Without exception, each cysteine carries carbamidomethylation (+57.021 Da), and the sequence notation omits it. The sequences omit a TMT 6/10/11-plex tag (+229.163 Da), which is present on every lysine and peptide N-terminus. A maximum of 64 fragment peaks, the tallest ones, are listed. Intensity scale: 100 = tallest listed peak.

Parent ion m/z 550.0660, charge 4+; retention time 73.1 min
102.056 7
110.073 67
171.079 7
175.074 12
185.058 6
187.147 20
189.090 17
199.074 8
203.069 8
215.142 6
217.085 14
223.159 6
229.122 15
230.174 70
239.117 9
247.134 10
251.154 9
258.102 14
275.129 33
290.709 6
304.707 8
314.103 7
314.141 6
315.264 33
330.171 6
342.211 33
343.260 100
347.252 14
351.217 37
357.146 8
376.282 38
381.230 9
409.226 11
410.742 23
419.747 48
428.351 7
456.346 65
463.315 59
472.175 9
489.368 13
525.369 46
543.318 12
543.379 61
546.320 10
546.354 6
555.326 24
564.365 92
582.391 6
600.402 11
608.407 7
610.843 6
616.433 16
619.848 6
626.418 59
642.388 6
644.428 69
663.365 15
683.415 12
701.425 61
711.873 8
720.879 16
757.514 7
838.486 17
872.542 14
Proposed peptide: IISTLDSEGTIHHTSK
How sure: very high
Alternatives: none
Modified residues: only the fixed ones
Formula: C90[13C]8H163N23[15N]2O31
Calculated monoisotopic mass: 2196.2156 Da
Intensity explained: 91%
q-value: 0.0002
Order not fixed by the main ion series: G9-I11
Labelled peaks:
- 376.282: y1
- 463.315: y2
- 564.365: y3
- 701.425: y4
- 351.217: y4++
- 838.486: y5
- 419.747: y5++
- 555.326: y8++
- 619.848: y9++
- 663.365: y10++
- 720.879: y11++
- 343.260: b1
- 456.346: b2
- 543.379: b3
- 644.428: b4
- 757.514: b5
- 872.542: b6
- 223.159: y2-H2O++
- 546.354: y3-H2O
- 683.415: y4-H2O
- 342.211: y4-H2O++
- 410.742: y5-H2O++
- 546.320: y8-H2O++
- 610.843: y9-H2O++
- 711.873: y11-H2O++
- 525.369: b3-H2O
- 626.418: b4-H2O
- 315.264: a1
- 428.351: a2
- 616.433: a4
- 171.079: internal ST-H2O
- 175.074: internal DS-CO
- 185.058: internal DS-H2O
- 187.147: internal TL-CO
- 189.090: internal ST
- 199.074: internal SE-H2O
- 203.069: internal DS
- 215.142: internal TL
- 217.085: internal SE
- 229.122: internal LD
- 239.117: internal HT
- 247.134: internal HH-CO
- 251.154: internal IH
- 275.129: internal HH
- 330.171: internal TLD
- 409.226: internal GTIH
- 102.056: E immonium
- 110.073: H immonium
- 230.174: tag ion

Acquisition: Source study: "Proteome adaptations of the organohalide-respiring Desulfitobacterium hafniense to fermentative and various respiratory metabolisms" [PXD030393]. Species: Desulfitobacterium hafniense DCB-2. Experimental condition: strain: DCB-2; material: cells; extract: OFF-Gel peptide fraction; fraction: 07. The protease used was trypsin. Instrument and fragmentation method: Orbitrap Fusion Lumos, HCD.